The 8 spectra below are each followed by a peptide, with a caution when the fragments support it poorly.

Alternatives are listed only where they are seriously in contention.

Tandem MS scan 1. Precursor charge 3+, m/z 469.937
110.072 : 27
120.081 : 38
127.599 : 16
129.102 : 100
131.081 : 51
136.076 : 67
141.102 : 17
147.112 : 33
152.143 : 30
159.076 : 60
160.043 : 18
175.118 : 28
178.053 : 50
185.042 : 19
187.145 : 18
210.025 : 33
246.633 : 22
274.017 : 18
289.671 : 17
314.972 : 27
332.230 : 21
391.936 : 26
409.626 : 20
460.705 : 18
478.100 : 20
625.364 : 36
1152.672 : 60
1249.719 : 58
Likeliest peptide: ASPSLHGVVLDK(cam)K
Confidence in the match: very low
Next best: ASPSLH(cam)GVVLDKK (very low)
Same sequence; the site is what is uncertain.
Matched peaks under the best match: 147.112 -> y1 +K; 332.230 -> y2 +K(cam); 1152.672 -> y10; 1249.719 -> y11 +P; 625.364 -> y11(2+); 159.076 -> b2 +AS; 129.102 -> y1-18; 131.081 -> a2; 110.072 -> Imm-H

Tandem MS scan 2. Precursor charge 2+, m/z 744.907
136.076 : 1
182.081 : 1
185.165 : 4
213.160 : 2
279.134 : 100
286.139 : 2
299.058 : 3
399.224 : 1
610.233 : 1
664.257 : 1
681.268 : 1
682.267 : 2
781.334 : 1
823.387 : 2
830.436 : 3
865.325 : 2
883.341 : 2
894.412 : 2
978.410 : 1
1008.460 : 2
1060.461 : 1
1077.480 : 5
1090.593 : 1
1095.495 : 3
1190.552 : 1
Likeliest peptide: (fo)-TVGIFIPSKDEVR
Confidence in the match: very low
Matched peaks: 830.436 -> y7; 1090.593 -> y9 +FI; 286.139 -> b3 +(fo)-TVG; 399.224 -> b4 +I

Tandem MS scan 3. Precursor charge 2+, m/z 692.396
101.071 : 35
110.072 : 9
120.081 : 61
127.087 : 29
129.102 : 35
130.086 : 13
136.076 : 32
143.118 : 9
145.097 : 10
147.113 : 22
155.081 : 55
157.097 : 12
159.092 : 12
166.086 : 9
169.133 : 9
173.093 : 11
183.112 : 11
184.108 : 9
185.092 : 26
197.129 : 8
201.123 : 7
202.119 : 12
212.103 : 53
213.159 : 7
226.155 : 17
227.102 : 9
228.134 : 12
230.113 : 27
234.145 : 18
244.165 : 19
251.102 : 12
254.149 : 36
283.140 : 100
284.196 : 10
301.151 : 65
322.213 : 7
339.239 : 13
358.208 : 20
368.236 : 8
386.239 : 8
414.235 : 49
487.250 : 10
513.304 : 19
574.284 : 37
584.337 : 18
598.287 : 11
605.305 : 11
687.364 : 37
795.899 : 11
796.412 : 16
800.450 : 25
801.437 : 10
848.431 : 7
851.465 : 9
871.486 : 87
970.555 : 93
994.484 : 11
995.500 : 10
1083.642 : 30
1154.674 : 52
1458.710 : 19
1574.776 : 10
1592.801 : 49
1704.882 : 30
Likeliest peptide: (cam)-ATAIVAILSENPK
Confidence in the match: moderate
Matched peaks: 147.113 -> y1 +K; 244.165 -> y2 +P; 358.208 -> y3 +N; 487.250 -> y4 +E; 574.284 -> y5 +S; 687.364 -> y6 +L; 800.450 -> y7 +I; 871.486 -> y8 +A; 970.555 -> y9 +V; 1083.642 -> y10 +I; 1154.674 -> y11 +A; 230.113 -> b2 +(cam)-AT; 301.151 -> b3 +A; 414.235 -> b4 +I; 513.304 -> b5 +V; 584.337 -> b6 +A; 129.102 -> y1-18; 130.086 -> y1-17; 226.155 -> y2-18; 212.103 -> b2-18; 283.140 -> b3-18; 101.071 -> a1; 202.119 -> a2; 386.239 -> a4; 145.097 -> int. TA-28; 155.081 -> int. TA-18; 173.093 -> int. TA; 183.112 -> int. LS-18; 201.123 -> int. LS; 213.159 -> int. IV; 284.196 -> int. AIV

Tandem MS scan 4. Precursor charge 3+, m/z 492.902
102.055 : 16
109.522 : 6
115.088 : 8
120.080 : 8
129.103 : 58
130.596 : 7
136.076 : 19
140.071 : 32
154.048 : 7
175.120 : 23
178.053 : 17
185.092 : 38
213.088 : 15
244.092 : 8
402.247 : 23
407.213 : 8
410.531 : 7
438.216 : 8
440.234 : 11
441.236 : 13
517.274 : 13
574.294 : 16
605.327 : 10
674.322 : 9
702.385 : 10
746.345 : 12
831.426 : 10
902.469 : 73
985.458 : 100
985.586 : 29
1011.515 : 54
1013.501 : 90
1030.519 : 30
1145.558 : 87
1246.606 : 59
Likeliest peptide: ETTDQAEKD(cam)NIR
Confidence in the match: low
Next best: ETTDQAEK(cam)DNIR (very low)
Same sequence; the site is what is uncertain.
Matched peaks under the best match: 175.120 -> y1 +R; 402.247 -> y3 +NI; 574.294 -> y4 +D(cam); 702.385 -> y5 +K; 831.426 -> y6 +E; 902.469 -> y7 +A; 1030.519 -> y8 +Q; 1145.558 -> y9 +D; 1246.606 -> y10 +T; 674.322 -> y11(2+) +T; 407.213 -> y6-18(2+); 1013.501 -> y8-17; 213.088 -> b2-18; 102.055 -> a1; 244.092 -> int. DQ

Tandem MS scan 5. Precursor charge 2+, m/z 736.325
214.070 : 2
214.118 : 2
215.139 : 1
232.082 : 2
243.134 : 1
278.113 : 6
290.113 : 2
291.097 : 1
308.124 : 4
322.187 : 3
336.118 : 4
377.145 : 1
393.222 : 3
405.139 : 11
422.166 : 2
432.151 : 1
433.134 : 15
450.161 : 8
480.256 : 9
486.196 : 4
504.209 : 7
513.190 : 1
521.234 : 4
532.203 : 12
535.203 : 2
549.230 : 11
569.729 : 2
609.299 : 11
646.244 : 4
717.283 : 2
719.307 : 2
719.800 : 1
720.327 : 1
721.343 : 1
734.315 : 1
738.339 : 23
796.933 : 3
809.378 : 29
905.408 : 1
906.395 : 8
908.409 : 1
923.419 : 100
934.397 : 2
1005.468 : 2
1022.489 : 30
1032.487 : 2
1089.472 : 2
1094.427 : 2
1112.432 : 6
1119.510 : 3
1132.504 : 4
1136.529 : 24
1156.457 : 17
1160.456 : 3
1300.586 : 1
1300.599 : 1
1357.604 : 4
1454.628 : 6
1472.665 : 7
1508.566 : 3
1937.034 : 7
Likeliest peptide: N(deam)GYNVNAEESAFR
Confidence in the match: low
Matched peaks: 322.187 -> y2 +FR; 393.222 -> y3 +A; 480.256 -> y4 +S; 609.299 -> y5 +E; 738.339 -> y6 +E; 809.378 -> y7 +A; 923.419 -> y8 +N; 1022.489 -> y9 +V; 1136.529 -> y10 +N; 336.118 -> b3 +N(deam)GY; 450.161 -> b4 +N; 549.230 -> b5 +V; 734.315 -> b7 +NA; 720.327 -> y6-18; 905.408 -> y8-18; 906.395 -> y8-17; 1005.468 -> y9-17; 1119.510 -> y10-17; 432.151 -> b4-18; 433.134 -> b4-17; 532.203 -> b5-17; 646.244 -> b6-17; 717.283 -> b7-17; 308.124 -> a3; 422.166 -> a4; 521.234 -> a5; 214.118 -> int. NV; 278.113 -> int. YN

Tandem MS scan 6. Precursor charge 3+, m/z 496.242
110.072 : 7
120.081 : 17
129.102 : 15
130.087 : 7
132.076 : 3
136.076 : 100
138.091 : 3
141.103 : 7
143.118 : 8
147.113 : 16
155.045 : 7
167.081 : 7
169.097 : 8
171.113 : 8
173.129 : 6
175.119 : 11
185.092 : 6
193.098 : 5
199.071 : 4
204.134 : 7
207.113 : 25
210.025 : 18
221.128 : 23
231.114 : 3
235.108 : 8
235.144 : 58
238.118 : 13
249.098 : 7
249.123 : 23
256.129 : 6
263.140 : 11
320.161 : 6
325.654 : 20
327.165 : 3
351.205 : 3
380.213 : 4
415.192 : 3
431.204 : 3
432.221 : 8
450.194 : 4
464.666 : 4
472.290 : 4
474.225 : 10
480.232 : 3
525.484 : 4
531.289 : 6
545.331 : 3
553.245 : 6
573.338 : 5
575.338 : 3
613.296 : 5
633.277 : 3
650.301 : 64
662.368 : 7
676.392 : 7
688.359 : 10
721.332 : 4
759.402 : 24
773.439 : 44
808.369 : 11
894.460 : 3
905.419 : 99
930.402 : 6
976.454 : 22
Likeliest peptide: YVTFAPSAPGHD(-h2o)SR
Confidence in the match: low
Next best: YVTFAPSAPGHDS(-h2o)R (very low)
Same sequence; the site is what is uncertain.
Matched peaks under the best match: 175.119 -> y1 +R; 553.245 -> y5; 650.301 -> y6 +P; 325.654 -> y6(2+); 721.332 -> y7 +A; 808.369 -> y8 +S; 905.419 -> y9 +P; 976.454 -> y10 +A; 263.140 -> b2 +YV; 613.296 -> b12(2+); 633.277 -> y6-17; 235.144 -> a2; 141.103 -> int. AP-28; 167.081 -> int. PS-18; 169.097 -> int. AP; 185.092 -> int. PS; 221.128 -> int. TF-28; 231.114 -> int. TF-18; 238.118 -> int. APS-18; 249.123 -> int. TF; 256.129 -> int. APS; 320.161 -> int. TFA; 327.165 -> int. APSA; 110.072 -> Imm-H; 120.081 -> Imm-F; 136.076 -> Imm-Y

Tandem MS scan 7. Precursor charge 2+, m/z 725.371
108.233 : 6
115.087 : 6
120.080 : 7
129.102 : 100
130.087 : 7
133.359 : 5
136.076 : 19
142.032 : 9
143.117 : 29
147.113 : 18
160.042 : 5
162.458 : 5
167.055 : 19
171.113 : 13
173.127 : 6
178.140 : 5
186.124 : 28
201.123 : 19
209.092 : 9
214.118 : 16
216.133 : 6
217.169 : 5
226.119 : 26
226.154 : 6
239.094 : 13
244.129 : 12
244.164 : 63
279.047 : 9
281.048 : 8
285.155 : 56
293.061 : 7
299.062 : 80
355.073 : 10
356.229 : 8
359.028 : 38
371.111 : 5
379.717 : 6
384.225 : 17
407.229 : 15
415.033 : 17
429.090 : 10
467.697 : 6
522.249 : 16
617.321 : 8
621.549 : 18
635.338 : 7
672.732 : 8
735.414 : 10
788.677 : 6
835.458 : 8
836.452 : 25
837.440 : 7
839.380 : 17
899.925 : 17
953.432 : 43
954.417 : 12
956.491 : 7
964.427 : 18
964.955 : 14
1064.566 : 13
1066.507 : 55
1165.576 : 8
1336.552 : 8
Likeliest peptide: AVNVLNNQTE(cam)YK
Confidence in the match: moderate
Matched peaks: 147.113 -> y1 +K; 839.380 -> y6; 953.432 -> y7 +N; 1066.507 -> y8 +L; 1165.576 -> y9 +V; 171.113 -> b2 +AV; 285.155 -> b3 +N; 384.225 -> b4 +V; 129.102 -> y1-18; 130.087 -> y1-17; 143.117 -> a2; 356.229 -> a4; 136.076 -> Imm-Y

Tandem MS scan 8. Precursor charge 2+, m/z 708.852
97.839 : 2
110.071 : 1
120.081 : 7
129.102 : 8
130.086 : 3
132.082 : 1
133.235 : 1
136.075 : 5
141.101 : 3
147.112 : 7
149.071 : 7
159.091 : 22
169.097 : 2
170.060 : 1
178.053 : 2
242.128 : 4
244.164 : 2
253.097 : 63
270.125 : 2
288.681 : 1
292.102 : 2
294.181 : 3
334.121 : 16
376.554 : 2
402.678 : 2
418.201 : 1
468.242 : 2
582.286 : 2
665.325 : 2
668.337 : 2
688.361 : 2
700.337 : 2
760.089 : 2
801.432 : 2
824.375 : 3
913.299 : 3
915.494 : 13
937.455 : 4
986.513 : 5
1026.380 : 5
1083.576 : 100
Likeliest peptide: WM(ox)PAGGIE(cam)QNIK
Confidence in the match: moderate
Matched peaks: 147.112 -> y1 +K; 688.361 -> y5; 915.494 -> y8 +GGI; 1083.576 -> y10 +PA; 334.121 -> b2 +WM(ox); 129.102 -> y1-18; 130.086 -> y1-17; 270.125 -> b2-64; 700.337 -> prec-17(2+); 141.101 -> int. PA-28; 169.097 -> int. PA; 582.286 -> int. PAGGIE(cam); 159.091 -> Imm-W

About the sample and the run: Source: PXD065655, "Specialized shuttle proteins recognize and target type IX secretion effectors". organism=Flavobacterium johnsoniae. The study asks which PorP/SprF-like shuttle proteins recognize Type B C-terminal domains (CTDs) of type IX secretion substrates in Flavobacterium johnsoniae. Strains producing sfGFP fused to various CTDs, or periplasmic sfGFP as a control, were cross-linked and anti-GFP pull-downs were analysed by label-free quantitative proteomics, with three biological replicates each injected three times. Proteins were subjected to digestion with trypsin. The instrument was Q Exactive Plus. Fragment peaks have been charge-reduced to 1+ wherever their charge could be determined.